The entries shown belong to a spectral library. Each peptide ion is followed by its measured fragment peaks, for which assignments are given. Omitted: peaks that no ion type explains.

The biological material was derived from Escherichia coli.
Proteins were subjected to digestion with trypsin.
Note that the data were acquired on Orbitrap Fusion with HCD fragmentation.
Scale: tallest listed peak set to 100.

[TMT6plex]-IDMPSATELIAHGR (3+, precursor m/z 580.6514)
110.071 11 H immonium
175.118 15 y1
185.103 9 y3²⁺
203.102 7 int. TE-CO
209.103 10 int. AH
220.621 6 y4²⁺
231.097 8 int. TE
232.140 13 y2
277.163 7 y5²⁺
322.187 5 int. IAH
333.705 8 y6²⁺
352.172 8 y3-NH3
369.198 23 y3
423.209 6 y4-NH3
440.235 65 y4
553.320 61 y5
589.327 100 b3
666.403 41 y6
755.401 29 b5-H2O
773.412 37 b5
777.436 6 y7-H2O
795.446 27 y7
816.453 9 a6
844.448 27 b6
896.493 26 y8
927.486 15 b7-H2O
945.497 7 b7
967.529 9 y9
1054.561 7 y10
1056.526 5 b8-H2O
1074.538 25 b8
1187.621 6 b9
Estimated probability: 0.99

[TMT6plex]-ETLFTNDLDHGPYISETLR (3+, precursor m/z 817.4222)
110.071 57 H immonium
120.080 10 F immonium
136.075 43 Y immonium
175.118 21 y1
195.087 16 int. HG
225.098 11 int. DH-CO
253.093 11 int. DH
318.144 9 int. GPY
331.124 10 int. TND
331.224 7 a1
359.218 16 b1
389.250 14 y3
460.266 23 b2
545.355 7 a3
573.350 41 b3
586.806 17 y10²⁺
605.324 22 y5
692.423 7 a4
708.356 8 b10²⁺
708.858 13 b10²⁺ M+1
718.409 11 y6
720.419 39 b4
736.867 14 b11²⁺
737.368 15 b11²⁺ M+1
811.750 15 prec-NH3³⁺
821.466 17 b5
881.470 7 y7
978.524 66 y8
1018.525 6 y9-NH3
1035.545 100 y9
1050.535 48 b7
1163.618 8 b8
1172.603 21 y10
1278.646 51 b9
1287.631 10 y11
1288.633 11 y11 M+1
Estimated probability: 0.99

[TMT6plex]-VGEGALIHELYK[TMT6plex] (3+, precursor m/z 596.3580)
110.071 70 H immonium
239.113 9 int. HE-CO
249.097 5 int. HE-H2O
267.108 21 int. HE
301.249 5 a1
329.244 5 b1
376.281 49 y1
459.768 24 y5²⁺
503.800 16 b8²⁺
539.344 46 y2
554.323 6 b4-H2O
568.322 21 b9²⁺
572.329 17 b4
615.372 11 a5
624.864 5 b10²⁺
643.366 61 b5
652.428 53 y3
728.454 11 a6
756.450 100 b6
763.460 9 y4-H2O
781.471 43 y4
841.541 6 a7
869.534 55 b7
918.528 24 y5
Estimated probability: 0.99

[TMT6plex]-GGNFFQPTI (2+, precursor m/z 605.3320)
120.081 100 F immonium
233.149 42 y2
330.202 41 y3
458.263 39 b3
724.404 40 a5
752.398 99 b5
852.462 30 a6
880.456 80 b6
Estimated probability: 0.90

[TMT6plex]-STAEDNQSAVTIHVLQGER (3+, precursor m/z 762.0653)
110.071 33 H immonium
175.119 25 y1
209.139 18 int. HV-CO
230.077 14 int. DN
237.134 16 int. HV
350.218 13 int. IHV
352.198 17 int. TIH
361.183 15 y3
419.730 36 y7²⁺
451.266 11 int. VTIH
602.325 62 y5
618.336 74 b4
701.394 62 y6
715.352 11 b5-H2O
733.362 97 b5
838.452 100 y7
847.405 47 b6
951.536 37 y8
975.464 19 b7
1044.484 12 b8-H2O
1052.583 81 y9
1062.496 19 b8
1133.532 25 b9
1151.652 32 y10
1222.689 21 y11
1223.692 23 y11 M+1
1309.721 24 y12
1315.637 11 b11-H2O
Estimated probability: 0.99

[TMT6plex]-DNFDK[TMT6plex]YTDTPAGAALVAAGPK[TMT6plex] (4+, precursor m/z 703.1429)
376.282 17 y1
473.334 55 y2
530.356 57 y3
601.391 27 y4
729.373 42 b8²⁺
770.893 35 b9-H2O²⁺
779.898 45 b9²⁺
863.947 16 b11²⁺
892.453 63 b12²⁺
927.972 60 b13²⁺
963.490 100 b14²⁺
1020.029 24 b15²⁺
Estimated probability: 0.99